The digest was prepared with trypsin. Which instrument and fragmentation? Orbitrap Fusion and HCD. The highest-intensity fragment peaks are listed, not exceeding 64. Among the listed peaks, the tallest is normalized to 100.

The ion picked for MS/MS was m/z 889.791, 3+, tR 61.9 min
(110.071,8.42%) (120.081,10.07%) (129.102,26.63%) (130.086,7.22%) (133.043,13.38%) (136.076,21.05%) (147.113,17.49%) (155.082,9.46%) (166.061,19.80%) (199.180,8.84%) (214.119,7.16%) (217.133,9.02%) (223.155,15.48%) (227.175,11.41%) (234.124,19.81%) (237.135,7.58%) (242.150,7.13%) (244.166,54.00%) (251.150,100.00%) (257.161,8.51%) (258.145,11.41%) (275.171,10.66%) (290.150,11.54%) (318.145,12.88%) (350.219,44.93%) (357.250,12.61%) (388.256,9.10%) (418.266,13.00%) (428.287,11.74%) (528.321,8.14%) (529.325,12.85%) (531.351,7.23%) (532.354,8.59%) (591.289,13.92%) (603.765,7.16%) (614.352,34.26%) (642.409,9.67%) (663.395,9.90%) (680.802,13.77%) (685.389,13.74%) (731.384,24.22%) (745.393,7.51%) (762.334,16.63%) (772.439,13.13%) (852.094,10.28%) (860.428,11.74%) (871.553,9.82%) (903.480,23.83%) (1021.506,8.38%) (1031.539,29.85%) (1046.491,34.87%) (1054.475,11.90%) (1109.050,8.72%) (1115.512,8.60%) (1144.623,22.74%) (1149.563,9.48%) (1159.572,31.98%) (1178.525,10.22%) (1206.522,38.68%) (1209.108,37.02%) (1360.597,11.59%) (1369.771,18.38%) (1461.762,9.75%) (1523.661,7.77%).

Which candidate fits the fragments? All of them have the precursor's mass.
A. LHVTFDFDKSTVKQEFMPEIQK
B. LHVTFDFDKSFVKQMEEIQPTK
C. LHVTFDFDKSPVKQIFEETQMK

A

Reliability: almost certain
Peak labels:
147.113	y1
275.171	y2
388.256	y3
614.352	y5
745.393	y6
1021.506	y8
1149.563	y9
1109.050	y18++
1159.572	y19++
1209.108	y20++
852.094	y21+++
251.150	b2
350.219	b3
860.428	b7
129.102	y1-H2O
130.086	y1-NH3
257.161	y2-H2O
258.145	y2-NH3
217.133	b4-H2O++
223.155	a2
110.071	Imm-H
120.081	Imm-F